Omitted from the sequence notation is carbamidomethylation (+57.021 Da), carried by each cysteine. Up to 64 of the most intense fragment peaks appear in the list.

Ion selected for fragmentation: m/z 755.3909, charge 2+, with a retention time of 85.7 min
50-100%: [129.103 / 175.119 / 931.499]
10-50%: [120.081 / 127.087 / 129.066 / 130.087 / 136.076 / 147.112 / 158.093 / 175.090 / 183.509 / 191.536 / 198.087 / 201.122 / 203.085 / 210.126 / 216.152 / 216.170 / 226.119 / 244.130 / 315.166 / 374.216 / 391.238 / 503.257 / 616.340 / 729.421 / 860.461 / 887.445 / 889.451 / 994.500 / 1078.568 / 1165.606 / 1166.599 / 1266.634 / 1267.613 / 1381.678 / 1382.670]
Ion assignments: 120.081 immonium F, 158.093 y1-NH3, 175.090 internal AM-CO, 175.119 y1, 203.085 internal AM, 226.119 b2-H2O, 244.130 b2, 374.216 y3, 503.257 y4, 616.340 y5, 729.421 y6, 860.461 y7, 931.499 y8, 1078.568 y9, 1165.606 y10, 1266.634 y11, 1381.678 y12, 1382.670 y12 M+1
Best hit: KDTSFAMLLEAQR - 99%
Modifications: none
Cleavages seen: 11 of 12
Source protein: Glutathione synthetase (gshB, B4EUS2)
Protein positions: 18-30
Species: Proteus mirabilis

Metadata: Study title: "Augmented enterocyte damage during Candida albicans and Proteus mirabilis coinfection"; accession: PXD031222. Species in the dataset: Candida albicans and Proteus mirabilis HI4320. Conditions of this sample: strain: HI4320; medium: KBM cell culture medium; treatment: none (unconditioned medium); time: 5 h. Enzymatic digestion was performed using trypsin. The experiment used Q Exactive HF as its mass spectrometer.